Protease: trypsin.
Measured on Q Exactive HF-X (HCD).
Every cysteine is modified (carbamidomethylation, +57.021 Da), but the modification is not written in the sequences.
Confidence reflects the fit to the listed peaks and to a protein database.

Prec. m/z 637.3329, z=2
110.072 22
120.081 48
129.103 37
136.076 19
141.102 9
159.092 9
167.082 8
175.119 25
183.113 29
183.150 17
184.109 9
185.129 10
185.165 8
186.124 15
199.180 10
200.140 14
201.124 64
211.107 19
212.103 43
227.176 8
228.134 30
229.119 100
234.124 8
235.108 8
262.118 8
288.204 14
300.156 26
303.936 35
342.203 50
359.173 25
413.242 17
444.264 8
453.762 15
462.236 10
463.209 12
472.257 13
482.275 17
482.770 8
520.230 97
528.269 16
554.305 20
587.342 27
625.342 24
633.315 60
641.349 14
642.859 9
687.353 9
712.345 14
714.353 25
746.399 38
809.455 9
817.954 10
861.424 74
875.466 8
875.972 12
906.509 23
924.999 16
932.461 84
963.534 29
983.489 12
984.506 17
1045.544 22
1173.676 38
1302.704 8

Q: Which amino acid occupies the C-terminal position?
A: It is arginine (R).

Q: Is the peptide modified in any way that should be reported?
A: No, there is none to report.

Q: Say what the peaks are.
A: 175.119 y(1) +R, 463.209 y(3) +CQ, 520.230 y(4) +G, 633.315 y(5) +I, 746.399 y(6) +L, 861.424 y(7) +D, 932.461 y(8) +A, 1045.544 y(9) +L, 229.119 b(2) +DL, 342.203 b(3) +L, 413.242 b(4) +A, 528.269 b(5) +D, 641.349 b(6) +L, 211.107 b(2)-H2O, 201.124 a(2), 185.129 int LA, 199.180 int LL-CO, 227.176 int LL, 300.156 int LAD

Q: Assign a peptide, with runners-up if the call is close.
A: DLLADLIGCQR
Estimated probability: 99%
Another precursor seems to contribute: LNPNFLVDFGKEPLGPALAHELR, 4+, precursor 637.60. Ions: 228.134 b(2), 288.204 y(2), 554.305 y(4), 625.342 y(5), 963.534 y(9), 1173.676 y(11)